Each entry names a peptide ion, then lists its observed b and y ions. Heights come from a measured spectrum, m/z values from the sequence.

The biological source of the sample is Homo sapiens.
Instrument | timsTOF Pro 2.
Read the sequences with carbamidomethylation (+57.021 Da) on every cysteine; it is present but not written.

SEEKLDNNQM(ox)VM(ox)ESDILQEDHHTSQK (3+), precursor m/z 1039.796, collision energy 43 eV
362.203 100 y3
587.304 46 b5
668.336 61 y11 2+
737.369 58 y6
981.438 48 y8
1030.457 50 y17 2+
1222.581 54 y10

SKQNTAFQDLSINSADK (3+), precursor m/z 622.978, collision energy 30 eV
420.209 71 y4
534.252 100 y5
559.283 44 b5
630.321 45 b6
647.336 31 y6
734.368 79 y7
777.389 28 b7
847.452 27 y8
905.448 47 b8
962.479 29 y9
1020.474 38 b9
1220.591 19 b11
1237.606 3 y11

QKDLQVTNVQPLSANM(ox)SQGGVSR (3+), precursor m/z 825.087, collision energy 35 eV
603.321 63 y6
660.322 88 y13 2+
712.399 83 b6
1022.468 84 y10
1026.558 100 b9
1109.500 43 y11
1154.616 73 b10
1319.637 60 y13

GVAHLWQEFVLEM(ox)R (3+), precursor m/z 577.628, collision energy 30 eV
564.281 65 y4
663.349 91 y5
664.357 75 b6
810.418 100 y6
921.458 92 b8
939.460 68 y7

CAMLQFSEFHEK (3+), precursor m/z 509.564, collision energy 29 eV
276.155 79 y2
363.116 69 b3
413.214 66 y3
476.200 78 b4
560.283 78 y4
648.308 78 y10 2+
689.325 85 y5
776.357 100 y6
923.426 51 y7

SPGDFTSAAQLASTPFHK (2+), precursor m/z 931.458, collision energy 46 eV
357.140 100 b4
431.240 71 y3
504.209 38 b5
528.293 26 y4
605.257 77 b6
629.341 80 y5
692.289 55 b7
716.373 41 y6
763.326 8 b8
787.410 68 y7
834.363 64 b9
962.421 52 b10
1028.552 69 y9
1075.505 48 b11
1099.589 46 y10
1146.543 44 b12
1170.627 54 y11
1257.659 27 y12
1358.706 37 y13
1578.743 51 b16

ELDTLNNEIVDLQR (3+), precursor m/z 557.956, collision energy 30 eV
243.134 64 b2
303.178 39 y2
416.262 71 y3
459.209 9 b4
531.289 41 y4
550.788 40 y9 2+
572.293 67 b5
630.357 100 y5
686.336 30 b6
743.441 62 y6
800.378 45 b7
872.484 24 y7
929.421 28 b8
986.527 29 y8

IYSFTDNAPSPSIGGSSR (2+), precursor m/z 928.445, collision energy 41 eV
463.226 98 y5
576.310 39 y6
663.342 86 y7
760.395 100 y8
841.373 38 b7
912.410 66 b8
944.480 38 y10
1015.517 40 y11
1129.560 46 y12
1244.587 55 y13

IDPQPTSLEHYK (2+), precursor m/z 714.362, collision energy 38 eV
447.235 93 y3
652.330 98 b6
776.394 100 y6
974.494 70 y8
1199.605 53 y10

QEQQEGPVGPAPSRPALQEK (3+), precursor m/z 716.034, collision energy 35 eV
258.108 37 b2
386.167 48 b3
513.291 100 y9 2+
548.809 45 y10 2+
597.336 53 y11 2+
625.846 83 y12 2+
643.268 41 b5
675.380 46 y13 2+
685.388 30 y6
723.907 53 y14 2+
752.418 63 y15 2+
816.939 78 y16 2+
841.489 20 y7
880.968 40 y17 2+
896.411 37 b8
935.974 40 b18 2+
944.997 59 y18 2+
1009.519 46 y19 2+
1025.574 27 y9
1096.611 37 y10

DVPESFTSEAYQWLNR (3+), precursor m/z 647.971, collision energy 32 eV
402.246 65 y3
528.230 49 b5
588.325 73 y4
634.307 46 y10 2+
716.384 100 y5
776.346 25 b7
864.405 59 y14 2+
879.447 61 y6
950.484 55 y7
1063.458 77 b10
1166.559 18 y9
1267.607 41 y10
1354.580 44 b12